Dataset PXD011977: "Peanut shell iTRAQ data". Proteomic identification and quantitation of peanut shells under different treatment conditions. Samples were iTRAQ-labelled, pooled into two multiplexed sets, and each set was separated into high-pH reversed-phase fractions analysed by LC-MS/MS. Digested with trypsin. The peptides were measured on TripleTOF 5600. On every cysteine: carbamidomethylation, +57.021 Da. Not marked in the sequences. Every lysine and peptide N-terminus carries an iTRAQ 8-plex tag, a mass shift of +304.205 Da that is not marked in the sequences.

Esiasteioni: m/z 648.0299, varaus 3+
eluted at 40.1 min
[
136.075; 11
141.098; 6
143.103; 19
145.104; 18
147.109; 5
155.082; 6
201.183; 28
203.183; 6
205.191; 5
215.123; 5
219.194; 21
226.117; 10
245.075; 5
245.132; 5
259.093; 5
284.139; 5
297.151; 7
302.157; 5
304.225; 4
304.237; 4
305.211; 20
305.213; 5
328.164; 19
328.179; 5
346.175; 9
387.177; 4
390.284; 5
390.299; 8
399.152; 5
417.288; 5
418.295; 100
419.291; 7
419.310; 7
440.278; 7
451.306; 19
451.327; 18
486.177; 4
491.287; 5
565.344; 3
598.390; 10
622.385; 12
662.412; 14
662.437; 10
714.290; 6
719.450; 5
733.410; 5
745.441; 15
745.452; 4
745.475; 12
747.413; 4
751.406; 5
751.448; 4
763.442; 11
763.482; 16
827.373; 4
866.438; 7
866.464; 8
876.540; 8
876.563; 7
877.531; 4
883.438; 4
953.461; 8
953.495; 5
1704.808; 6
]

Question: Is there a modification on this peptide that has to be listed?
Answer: None.

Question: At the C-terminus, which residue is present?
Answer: Lysine [K].

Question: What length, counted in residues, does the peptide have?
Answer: Peptide length = 12 residues.

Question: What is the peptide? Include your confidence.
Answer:
1. LPFTLLSDEGNK [99%]

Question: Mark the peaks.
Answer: 418.295 is b1, 328.164 is PFT-18 internal, 451.327 is y1, 662.412 is b3, 622.385 is y3, 346.175 is PFT internal, 390.299 is a1, 866.464 is y5, 876.540 is b5, 733.410 is y4-18, 953.495 is y6, 305.213 is intact tag, 745.452 is b4-18

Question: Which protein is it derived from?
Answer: Peroxiredoxin Q, chloroplastic (Ahy_B03g065230, A0A445A145), residues 153 to 164 (not unique: other genes encoding it, 3).

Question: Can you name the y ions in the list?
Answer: y1, y3, y5 and y6.

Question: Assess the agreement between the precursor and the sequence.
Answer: The theoretical value, m/z 648.0417, yields a relative error of -18.2 ppm.